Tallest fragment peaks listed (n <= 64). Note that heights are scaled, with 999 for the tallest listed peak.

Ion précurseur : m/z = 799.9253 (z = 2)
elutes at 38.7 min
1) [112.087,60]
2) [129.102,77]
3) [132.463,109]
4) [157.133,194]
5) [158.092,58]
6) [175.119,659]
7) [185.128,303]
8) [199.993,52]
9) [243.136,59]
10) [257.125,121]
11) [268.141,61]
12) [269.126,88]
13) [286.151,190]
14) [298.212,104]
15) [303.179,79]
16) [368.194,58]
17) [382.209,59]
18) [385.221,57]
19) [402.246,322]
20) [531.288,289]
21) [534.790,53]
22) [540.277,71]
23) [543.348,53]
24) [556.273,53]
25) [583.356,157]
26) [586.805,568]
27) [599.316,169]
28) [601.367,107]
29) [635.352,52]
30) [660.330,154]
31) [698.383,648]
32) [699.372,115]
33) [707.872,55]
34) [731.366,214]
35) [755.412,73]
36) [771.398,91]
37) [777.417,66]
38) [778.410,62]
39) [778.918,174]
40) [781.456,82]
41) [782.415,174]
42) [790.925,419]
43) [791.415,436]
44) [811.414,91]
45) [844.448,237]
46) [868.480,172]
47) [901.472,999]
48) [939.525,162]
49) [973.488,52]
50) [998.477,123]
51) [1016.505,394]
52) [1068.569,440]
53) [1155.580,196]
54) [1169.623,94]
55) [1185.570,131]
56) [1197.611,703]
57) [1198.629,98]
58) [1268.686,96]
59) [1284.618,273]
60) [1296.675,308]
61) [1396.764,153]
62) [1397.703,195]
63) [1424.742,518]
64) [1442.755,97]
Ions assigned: 175.119 is y1+ | 303.179 is y2+ | 402.246 is y3+ | 531.288 is y4+ | 660.330 is y5+ | 731.366 is y6+ | 844.448 is y7+ | 901.472 is y8+ | 1016.505 is y9+ | 586.805 is y10++ | 707.872 is y12++ | 185.128 is b2+ | 298.212 is b3+ | 583.356 is b5+ | 698.383 is b6+ | 755.412 is b7+ | 868.480 is b8+ | 939.525 is b9+ | 1068.569 is b10+ | 534.790 is b10++ | 1197.611 is b11+ | 599.316 is b11++ | 1296.675 is b12+ | 1424.742 is b13+ | 158.092 is y1-NH3+ | 286.151 is y2-NH3+ | 385.221 is y3-NH3+ | 998.477 is y9-H2O+ | 1155.580 is y10-NH3+ | 1284.618 is y11-NH3+ | 1397.703 is y12-NH3+ | 157.133 is a2+ | 1169.623 is a11+ | 1268.686 is a12+ | 790.925 is precursor-H2O++ | 791.415 is precursor-NH3++ | 243.136 is LE internal | 112.087 is R-NH3 immonium
Suggested sequence: ALLERDGLAEEVQR, probability 0.99
Modifications: none | Chemical formula: C67H115N21O24 | Calculated mass: 1597.8424 Da | Precursor error: -4.0 ppm | Matched intensity: 81% | Cleavages seen: 12 of 13 | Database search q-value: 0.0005 | Precursor neutral mass: 1597.836 Da | Specificity: one end was not made by the enzyme | Residues the ladder does not order: A1-L2

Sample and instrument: Species listed for the study: Homo sapiens and Mus musculus. Sample details: strain: C57BL/6; material: cerebellum; genotype: Sacs knockout; extract: whole tissue lysate (8 M urea); method: Orbitrap Exploris 480. Protease for the digest: trypsin. Fragmented by HCD.